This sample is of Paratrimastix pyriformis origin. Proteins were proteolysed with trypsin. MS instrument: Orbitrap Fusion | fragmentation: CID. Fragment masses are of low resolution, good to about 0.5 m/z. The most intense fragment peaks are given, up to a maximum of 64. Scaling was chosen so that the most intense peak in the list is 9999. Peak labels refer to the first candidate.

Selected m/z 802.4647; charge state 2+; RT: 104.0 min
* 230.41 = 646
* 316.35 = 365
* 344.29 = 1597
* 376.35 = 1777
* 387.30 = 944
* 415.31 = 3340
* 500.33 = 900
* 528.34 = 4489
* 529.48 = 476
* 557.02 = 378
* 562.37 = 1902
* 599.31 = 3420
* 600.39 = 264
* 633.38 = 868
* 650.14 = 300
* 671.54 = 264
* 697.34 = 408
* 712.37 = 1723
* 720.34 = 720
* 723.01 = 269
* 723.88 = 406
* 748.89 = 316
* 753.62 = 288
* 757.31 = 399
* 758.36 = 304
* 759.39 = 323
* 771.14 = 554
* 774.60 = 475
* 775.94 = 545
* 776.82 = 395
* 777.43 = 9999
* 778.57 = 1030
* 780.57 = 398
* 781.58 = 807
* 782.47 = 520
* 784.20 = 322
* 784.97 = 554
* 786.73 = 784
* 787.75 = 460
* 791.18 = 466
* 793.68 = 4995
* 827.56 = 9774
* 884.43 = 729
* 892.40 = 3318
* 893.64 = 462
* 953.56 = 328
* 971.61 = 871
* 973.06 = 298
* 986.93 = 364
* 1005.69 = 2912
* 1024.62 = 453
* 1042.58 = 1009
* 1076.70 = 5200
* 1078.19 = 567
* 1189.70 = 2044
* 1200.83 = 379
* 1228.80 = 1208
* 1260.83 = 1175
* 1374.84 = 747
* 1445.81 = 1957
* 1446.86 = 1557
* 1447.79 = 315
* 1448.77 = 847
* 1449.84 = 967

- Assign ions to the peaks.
  316.35 = a1, 344.29 = b1, 376.35 = y1, 387.30 = a2, 415.31 = b2, 500.33 = a3, 528.34 = b3, 529.48 = b3 M+1, 562.37 = y2, 599.31 = b4, 600.39 = b4 M+1, 633.38 = y3, 712.37 = b5, 720.34 = y4, 759.39 = y5-H2O, 777.43 = y5, 778.57 = y5 M+1, 793.68 = prec-H2O++, 827.56 = b6, 884.43 = b7, 892.40 = y6, 953.56 = b8-H2O, 971.61 = b8, 1005.69 = y7, 1024.62 = b9-H2O, 1042.58 = b9, 1076.70 = y8, 1189.70 = y9, 1228.80 = b10, 1260.83 = y10

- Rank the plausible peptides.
  (tmt)-NAIALDGSAWK(tmt), 0.99